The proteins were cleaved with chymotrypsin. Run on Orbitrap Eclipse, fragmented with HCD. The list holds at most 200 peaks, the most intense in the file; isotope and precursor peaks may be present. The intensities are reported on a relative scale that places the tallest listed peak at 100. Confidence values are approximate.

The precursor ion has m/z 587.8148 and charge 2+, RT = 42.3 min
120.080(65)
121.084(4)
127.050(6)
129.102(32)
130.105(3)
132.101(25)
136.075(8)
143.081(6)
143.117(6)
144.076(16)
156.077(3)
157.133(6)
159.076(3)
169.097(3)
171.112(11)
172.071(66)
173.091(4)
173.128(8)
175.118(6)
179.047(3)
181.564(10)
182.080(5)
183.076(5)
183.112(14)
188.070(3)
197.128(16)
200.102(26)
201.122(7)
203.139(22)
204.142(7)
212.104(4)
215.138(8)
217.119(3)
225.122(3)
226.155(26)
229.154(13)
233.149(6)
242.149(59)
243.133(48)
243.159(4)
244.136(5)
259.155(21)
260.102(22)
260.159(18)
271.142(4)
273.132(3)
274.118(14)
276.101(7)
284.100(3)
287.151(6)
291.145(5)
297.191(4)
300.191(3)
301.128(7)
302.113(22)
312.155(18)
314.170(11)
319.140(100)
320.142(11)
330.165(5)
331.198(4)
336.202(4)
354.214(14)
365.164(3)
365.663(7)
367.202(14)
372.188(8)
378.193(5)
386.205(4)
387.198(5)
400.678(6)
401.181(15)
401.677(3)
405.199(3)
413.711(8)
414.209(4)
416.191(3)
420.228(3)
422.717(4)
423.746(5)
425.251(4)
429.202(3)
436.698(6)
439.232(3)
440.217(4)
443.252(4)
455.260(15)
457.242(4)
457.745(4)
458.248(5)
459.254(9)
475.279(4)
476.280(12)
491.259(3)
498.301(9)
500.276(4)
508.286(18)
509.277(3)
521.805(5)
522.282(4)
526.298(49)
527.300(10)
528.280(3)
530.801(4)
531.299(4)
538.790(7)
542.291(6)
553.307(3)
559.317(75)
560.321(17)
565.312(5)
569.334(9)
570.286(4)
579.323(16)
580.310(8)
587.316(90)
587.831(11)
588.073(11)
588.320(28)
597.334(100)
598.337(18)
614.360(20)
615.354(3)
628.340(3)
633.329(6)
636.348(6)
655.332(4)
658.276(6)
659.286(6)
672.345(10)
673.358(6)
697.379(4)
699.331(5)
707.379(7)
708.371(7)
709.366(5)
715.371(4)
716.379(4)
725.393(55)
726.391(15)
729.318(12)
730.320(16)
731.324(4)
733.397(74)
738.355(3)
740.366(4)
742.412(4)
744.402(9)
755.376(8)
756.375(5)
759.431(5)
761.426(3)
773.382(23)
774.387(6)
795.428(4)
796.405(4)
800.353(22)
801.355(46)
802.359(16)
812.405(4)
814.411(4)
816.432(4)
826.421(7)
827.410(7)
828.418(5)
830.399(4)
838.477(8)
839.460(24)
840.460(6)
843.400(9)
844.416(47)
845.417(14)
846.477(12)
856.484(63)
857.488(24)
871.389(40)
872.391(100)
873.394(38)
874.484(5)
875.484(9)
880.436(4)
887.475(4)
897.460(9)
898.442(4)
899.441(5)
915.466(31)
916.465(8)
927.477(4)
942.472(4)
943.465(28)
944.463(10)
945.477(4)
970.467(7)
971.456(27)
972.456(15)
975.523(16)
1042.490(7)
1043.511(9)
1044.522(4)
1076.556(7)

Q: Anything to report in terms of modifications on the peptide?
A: No modifications to list.

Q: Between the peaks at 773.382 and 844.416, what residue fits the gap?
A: The residue matching the gap of 71.034 is alanine (A), residue mass 71.037.

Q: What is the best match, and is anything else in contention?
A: NGFPKQTAAQL
Confidence: confident

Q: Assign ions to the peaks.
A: 132.10 y1; 331.20 y3; 759.43 y7; 856.48 y8; 530.80 y10²⁺; 172.07 b2; 319.14 b3; 416.19 b4; 672.35 b6; 773.38 b7; 387.20 b7²⁺; 844.42 b8; 422.72 b8²⁺; 915.47 b9; 1043.51 b10; 242.15 y2-H2O; 243.13 y2-NH3; 314.17 y3-NH3; 742.41 y7-NH3; 838.48 y8-H2O; 839.46 y8-NH3; 420.23 y8-NH3²⁺; 522.28 y10-NH3²⁺; 301.13 b3-H2O; 302.11 b3-NH3; 755.38 b7-H2O; 378.19 b7-H2O²⁺; 826.42 b8-H2O; 827.41 b8-NH3; 413.71 b8-H2O²⁺; 897.46 b9-H2O; 898.44 b9-NH3; 144.08 a2; 291.15 a3; 816.43 a8; 887.48 a9; 354.21 int(PKQ); 372.19 int(QTAA); 455.26 int(PKQT); 526.30 int(PKQTA); 597.33 int(PKQTAA); 120.08 F immonium; 121.08 F immonium M+1; 244.14 y2-NH3 M+1; 320.14 b3 M+1; 414.21 b8-H2O²⁺ M+1; 527.30 int(PKQTA) M+1; 531.30 y10²⁺ M+1; 598.34 int(PKQTAA) M+1; 756.38 b7-H2O M+1; 774.39 b7 M+1; 828.42 b8-NH3 M+1; 840.46 y8-NH3 M+1; 845.42 b8 M+1; 857.49 y8 M+1; 899.44 b9-NH3 M+1; 916.47 b9 M+1; 1044.52 b10 M+1

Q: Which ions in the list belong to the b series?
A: b2, b3, b4, b6, b7, b8, b9 and b10.

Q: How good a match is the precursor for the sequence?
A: By calculation the m/z is 587.8144, which means an error of +0.7 ppm.

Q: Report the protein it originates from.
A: Core histone macro-H2A.1 (MACROH2A1, O75367), residues 316 to 326.

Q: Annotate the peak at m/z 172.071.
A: The peak at m/z 172.071 comes from b2, that is, the first 2 residues (NG), charge 1+.